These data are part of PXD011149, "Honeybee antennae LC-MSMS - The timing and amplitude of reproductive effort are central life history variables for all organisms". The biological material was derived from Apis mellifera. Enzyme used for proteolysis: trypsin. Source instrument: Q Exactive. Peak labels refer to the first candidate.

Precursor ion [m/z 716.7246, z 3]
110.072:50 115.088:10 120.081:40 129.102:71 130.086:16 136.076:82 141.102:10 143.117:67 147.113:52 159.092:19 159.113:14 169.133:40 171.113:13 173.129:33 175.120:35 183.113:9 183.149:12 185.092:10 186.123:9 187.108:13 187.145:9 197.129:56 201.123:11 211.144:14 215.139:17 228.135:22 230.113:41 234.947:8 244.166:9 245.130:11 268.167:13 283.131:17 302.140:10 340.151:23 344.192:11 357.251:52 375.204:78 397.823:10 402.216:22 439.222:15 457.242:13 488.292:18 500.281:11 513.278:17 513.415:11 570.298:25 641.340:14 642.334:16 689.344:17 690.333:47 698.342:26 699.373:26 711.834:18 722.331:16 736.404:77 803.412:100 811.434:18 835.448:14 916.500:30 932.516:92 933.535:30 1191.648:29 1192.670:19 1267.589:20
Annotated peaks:
147.113: y(1)
357.251: y(3)
488.292: y(4)
736.404: y(6)
932.516: y(8)
690.333: b(6)
803.412: b(7)
402.216: b(7)²⁺
916.500: b(8)
129.102: y(1)-H2O
130.086: y(1)-NH3
500.281: b(9)-H2O²⁺
268.167: internal-APV
120.081: F immonium
Candidate sequences:
1. KTTTEEIITQAPVFTMPIK, probable
Chemical formula: C97H162N22O30S; Calculated monoisotopic mass: 2147.1548 Da; Precursor mass error: -1.3 ppm; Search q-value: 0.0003; Taxon: Apis mellifera; Precursor neutral mass: 2147.152 Da; Residues whose order the peaks leave open: K1-E6, T9-A11, P12-V13, F14-T15, P17-I18